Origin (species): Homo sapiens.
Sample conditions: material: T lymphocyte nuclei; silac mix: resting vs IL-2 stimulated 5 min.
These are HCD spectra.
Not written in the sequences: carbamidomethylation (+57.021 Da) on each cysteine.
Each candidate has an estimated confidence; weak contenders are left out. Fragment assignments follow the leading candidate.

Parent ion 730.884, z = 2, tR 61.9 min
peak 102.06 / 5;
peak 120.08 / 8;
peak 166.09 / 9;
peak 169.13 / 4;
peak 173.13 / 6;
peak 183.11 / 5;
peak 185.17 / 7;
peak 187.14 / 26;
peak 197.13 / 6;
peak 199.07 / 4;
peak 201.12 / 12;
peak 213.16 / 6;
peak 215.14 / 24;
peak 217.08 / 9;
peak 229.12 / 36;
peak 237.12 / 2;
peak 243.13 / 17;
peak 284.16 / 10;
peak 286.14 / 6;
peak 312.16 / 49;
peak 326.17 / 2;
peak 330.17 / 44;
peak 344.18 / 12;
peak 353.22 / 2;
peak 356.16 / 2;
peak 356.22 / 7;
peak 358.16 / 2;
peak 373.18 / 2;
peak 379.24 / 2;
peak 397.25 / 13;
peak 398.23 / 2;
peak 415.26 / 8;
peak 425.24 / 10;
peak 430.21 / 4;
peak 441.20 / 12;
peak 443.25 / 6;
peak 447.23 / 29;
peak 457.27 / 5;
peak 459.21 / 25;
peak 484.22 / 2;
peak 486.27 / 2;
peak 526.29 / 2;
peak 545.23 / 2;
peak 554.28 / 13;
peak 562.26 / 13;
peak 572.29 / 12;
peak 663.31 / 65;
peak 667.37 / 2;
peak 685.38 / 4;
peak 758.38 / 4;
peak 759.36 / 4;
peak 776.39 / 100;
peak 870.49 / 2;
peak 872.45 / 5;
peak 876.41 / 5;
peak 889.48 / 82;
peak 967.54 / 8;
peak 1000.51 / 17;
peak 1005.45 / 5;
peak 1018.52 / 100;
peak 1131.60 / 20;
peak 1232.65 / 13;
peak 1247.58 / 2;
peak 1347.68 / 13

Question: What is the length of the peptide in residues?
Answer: 13 residues.

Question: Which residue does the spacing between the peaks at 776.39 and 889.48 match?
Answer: The gap comes to 113.09. The residue that fits is leucine or isoleucine (L/I), residue mass 113.08.

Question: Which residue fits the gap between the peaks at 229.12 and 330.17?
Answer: The two peaks differ by 101.05; this matches threonine (T), residue mass 101.05.

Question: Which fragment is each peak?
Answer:
* 447.23 = y4
* 562.26 = y5
* 663.31 = y6
* 776.39 = y7
* 889.48 = y8
* 1018.52 = y9
* 1131.60 = y10
* 1232.65 = y11
* 1347.68 = y12
* 229.12 = b2
* 330.17 = b3
* 443.25 = b4
* 572.29 = b5
* 685.38 = b6
* 430.21 = y4-NH3
* 545.23 = y5-NH3
* 758.38 = y7-H2O
* 759.36 = y7-NH3
* 872.45 = y8-NH3
* 1000.51 = y9-H2O
* 312.16 = b3-H2O
* 425.24 = b4-H2O
* 554.28 = b5-H2O
* 667.37 = b6-H2O
* 201.12 = a2
* 415.26 = a4
* 187.14 = int. TI-CO
* 197.13 = int. TI-H2O
* 199.07 = int. DT-H2O
* 215.14 = int. TI
* 217.08 = int. DT
* 243.13 = int. IE
* 326.17 = int. TIE-H2O
* 344.18 = int. TIE
* 356.22 = int. IEI
* 373.18 = int. TDR
* 457.27 = int. TIEI
* 459.21 = int. DTIE
* 486.27 = int. ITDR
* 102.06 = immonium E

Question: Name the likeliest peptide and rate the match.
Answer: IDTIEIITDRQSG
Certainty: very strong, 99%

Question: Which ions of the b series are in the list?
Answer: b2, b3, b4, b5 and b6.

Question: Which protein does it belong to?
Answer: Heterogeneous nuclear ribonucleoproteins A2/B1 (HNRNPA2B1, P22626), residues 138 to 150.

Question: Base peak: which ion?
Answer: The identity of the m/z 776.39 peak is y7: the last 7 residues (ITDRQSG), charge 1+.

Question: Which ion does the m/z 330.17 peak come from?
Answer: m/z: 330.17 | Ion: b3 | Description: the first 3 residues (IDT), charge 1+